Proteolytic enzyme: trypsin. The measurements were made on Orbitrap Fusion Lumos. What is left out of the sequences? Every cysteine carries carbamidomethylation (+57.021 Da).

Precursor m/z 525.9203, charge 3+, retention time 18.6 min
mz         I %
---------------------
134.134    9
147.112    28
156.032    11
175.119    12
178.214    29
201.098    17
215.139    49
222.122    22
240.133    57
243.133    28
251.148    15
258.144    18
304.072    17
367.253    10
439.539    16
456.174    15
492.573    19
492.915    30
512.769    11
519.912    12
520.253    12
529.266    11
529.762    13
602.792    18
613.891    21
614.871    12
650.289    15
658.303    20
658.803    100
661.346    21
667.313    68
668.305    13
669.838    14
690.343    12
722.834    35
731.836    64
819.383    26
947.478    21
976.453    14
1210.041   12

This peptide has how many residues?
Residue count: 12.

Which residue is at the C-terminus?
Lysine (K)

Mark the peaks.
147.112 is y1 +K, 690.343 is y5, 819.383 is y6 +E, 947.478 is y7 +K, 602.792 is y9 2+ +EQ, 667.313 is y10 2+ +E, 731.836 is y11 2+ +E, 243.133 is b2 +LE, 529.266 is y8-H2O 2+, 529.762 is y8-NH3 2+, 658.303 is y10-H2O 2+, 658.803 is y10-NH3 2+, 722.834 is y11-H2O 2+, 215.139 is a2, 519.912 is parent-H2O 3+, 240.133 is internal-KE-H2O, 258.144 is internal-KE

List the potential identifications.
LEEEQKEEEERK
Estimated probability: 0.99

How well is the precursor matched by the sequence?
Theoretical m/z = 525.9214, thus error = -2.1 ppm.

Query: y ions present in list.
y1, y5, y6, y7, y9, y10 and y11.

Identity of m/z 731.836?
At m/z 731.836 the ion is y11 2+, which denotes the last 11 residues (EEEQKEEEERK), charge 2+.

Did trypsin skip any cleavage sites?
The peptide has 2, after K6 and R11.